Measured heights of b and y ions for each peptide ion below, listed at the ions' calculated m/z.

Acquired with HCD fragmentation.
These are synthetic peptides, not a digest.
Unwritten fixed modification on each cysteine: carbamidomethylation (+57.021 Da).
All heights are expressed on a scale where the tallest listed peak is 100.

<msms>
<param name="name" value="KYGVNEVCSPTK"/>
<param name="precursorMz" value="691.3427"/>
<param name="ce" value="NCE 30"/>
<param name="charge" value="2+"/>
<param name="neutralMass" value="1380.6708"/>
<mz_values>147.113 292.166 345.213 432.245 448.255 592.276 691.341 790.409 820.387 934.430 1033.498 1037.472 1090.520 1253.583</mz_values>
<intensity_values>1 2 4 2 1 3 100 1 2 5 1 2 10 7</intensity_values>
<assignment>"y1" "b2" "y3" "y4" "b4" "y5" "b6" "b7" "y7" "y8" "y9" "b9" "y10" "y11"</assignment>
</msms>

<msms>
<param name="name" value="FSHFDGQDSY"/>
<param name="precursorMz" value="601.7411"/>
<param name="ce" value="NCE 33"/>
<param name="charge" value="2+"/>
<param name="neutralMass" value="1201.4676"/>
<mz_values>182.081 235.108 269.113 372.167 410.175 467.688 519.235 634.262 691.283 819.342 934.369 1021.401</mz_values>
<intensity_values>100 6 39 40 4 6 17 24 13 21 28 12</intensity_values>
<assignment>"y1" "b2" "y2" "b3" "b7^2+" "b8^2+" "b4" "b5" "b6" "b7" "b8" "b9"</assignment>
</msms>

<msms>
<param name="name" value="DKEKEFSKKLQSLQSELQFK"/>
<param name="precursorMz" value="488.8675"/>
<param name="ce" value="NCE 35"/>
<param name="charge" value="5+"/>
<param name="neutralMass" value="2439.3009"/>
<mz_values>147.113 187.090 244.129 268.166 294.181 315.658 373.172 422.240 483.596 496.774 501.267 521.291 526.307 535.324 555.317 560.803 563.977 617.346 630.309 647.354 664.366 681.375 716.383 724.891 751.398 777.378 781.433</mz_values>
<intensity_values>100 2 22 7 78 4 16 25 10 2 9 14 4 58 3 4 4 6 4 11 12 7 8 7 12 4 9</intensity_values>
<assignment>"y1" "b3^2+" "b2" "y4^2+" "y2" "b5^2+" "b3" "y3" "b12^3+" "y8^2+" "b4" "b13^3+" "y13^3+" "y4" "y14^3+" "b9^2+" "b14^3+" "b10^2+" "b5" "y16^3+" "y5" "b11^2+" "b18^3+" "b12^2+" "y6" "b6" "b13^2+"</assignment>
</msms>

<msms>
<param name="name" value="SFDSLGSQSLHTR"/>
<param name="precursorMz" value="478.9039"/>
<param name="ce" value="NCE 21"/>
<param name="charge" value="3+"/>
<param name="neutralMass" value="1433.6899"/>
<mz_values>175.119 207.116 235.108 276.167 350.135 413.226 414.720 437.167 443.230 499.773 543.289 600.802 613.342 674.336 741.400 885.454</mz_values>
<intensity_values>2 45 19 2 6 2 3 2 24 11 20 100 3 3 2 3</intensity_values>
<assignment>"y1" "y3^2+" "b2" "y2" "b3" "y3" "y7^2+" "b4" "y8^2+" "y9^2+" "y10^2+" "y11^2+" "y5" "y12^2+" "y6" "y8"</assignment>
</msms>